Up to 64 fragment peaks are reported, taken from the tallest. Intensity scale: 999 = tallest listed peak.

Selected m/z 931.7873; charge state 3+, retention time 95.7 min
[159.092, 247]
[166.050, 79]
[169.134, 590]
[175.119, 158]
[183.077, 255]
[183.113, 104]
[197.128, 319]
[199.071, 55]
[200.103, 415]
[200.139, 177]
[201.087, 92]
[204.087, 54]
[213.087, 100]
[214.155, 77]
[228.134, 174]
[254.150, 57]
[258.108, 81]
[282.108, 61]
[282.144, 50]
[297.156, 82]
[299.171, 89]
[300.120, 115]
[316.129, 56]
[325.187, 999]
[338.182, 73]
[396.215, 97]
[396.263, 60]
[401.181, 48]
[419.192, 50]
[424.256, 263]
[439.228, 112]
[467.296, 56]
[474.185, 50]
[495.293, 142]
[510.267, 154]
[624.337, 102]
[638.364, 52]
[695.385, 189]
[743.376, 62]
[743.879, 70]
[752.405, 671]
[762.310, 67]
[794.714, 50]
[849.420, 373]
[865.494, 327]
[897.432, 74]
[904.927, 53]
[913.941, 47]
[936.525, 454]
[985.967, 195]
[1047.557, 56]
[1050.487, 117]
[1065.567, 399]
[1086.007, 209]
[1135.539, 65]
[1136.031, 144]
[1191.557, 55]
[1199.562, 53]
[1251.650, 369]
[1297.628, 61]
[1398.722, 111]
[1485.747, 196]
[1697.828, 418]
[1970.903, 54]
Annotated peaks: [(175.12, "y1 +R"), (338.18, "y2 +Y"), (439.23, "y3 +T"), (510.27, "y4 +A"), (638.36, "y5 +K"), (695.39, "y6 +G"), (752.41, "y7 +G"), (865.49, "y8 +L"), (936.53, "y9 +A"), (1065.57, "y10 +E"), (1251.65, "y11 +W"), (1398.72, "y12 +F"), (1485.75, "y13 +S"), (743.38, "y13(2+)"), (1697.83, "y15 +PD"), (849.42, "y15(2+)"), (913.94, "y16(2+) +E"), (985.97, "y18(2+) +GS"), (1050.49, "y19(2+) +E"), (1086.01, "y20(2+) +A"), (1135.54, "y21(2+) +V"), (1199.56, "y22(2+) +Q"), (1297.63, "y24(2+) +PV"), (200.10, "b2 +AQ"), (297.16, "b3 +P"), (1047.56, "y10-H2O"), (904.93, "y16-H2O(2+)"), (183.08, "b2-NH3"), (169.13, "int PV-CO"), (197.13, "int PV"), (200.14, "int KA"), (201.09, "int AE"), (213.09, "int PD"), (228.13, "int VQ"), (258.11, "int AEG"), (282.11, "int PDS-H2O"), (299.17, "int QVA"), (300.12, "int PDS"), (316.13, "int WE"), (325.19, "int QPV"), (424.26, "int PVQV"), (495.29, "int PVQVA"), (624.34, "int PVQVAE"), (762.31, "int PDSFWE"), (159.09, "immonium W"), (743.88, "y13(2+)+i"), (1136.03, "y21(2+)+i")]
Interpretation: AQPVQVAEGSEPDSFWEALGGKATYR (99%)
Modifications: none | Elemental formula: C124H185N33O41 | Theoretical neutral mass: 2792.3406 Da | Precursor mass error: -0.2 ppm | Bonds covered: 22 of 25 | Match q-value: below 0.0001 | From protein: Gelsolin (GSN, Q28372) | Observed mass: 2792.340 Da | Residues the ladder does not order: A1-Q2, G9-S10, P12-D13

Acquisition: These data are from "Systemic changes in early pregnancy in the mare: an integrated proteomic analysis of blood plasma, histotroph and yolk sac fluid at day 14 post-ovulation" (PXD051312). Source organism: Equus caballus. Plasma lysed in Na2CO3 with inhibitors, sonicated, urea/thiourea denatured, reduced (DTT), alkylated (iodoacetamide), Lys-C/trypsin digested, lipids precipitated with formic acid, desalted; processed in batches of 12; LC-MS/MS on Orbitrap (Exactive Plus / Exploris 480). Proteins were cut into peptides with trypsin. The method of fragmentation was HCD.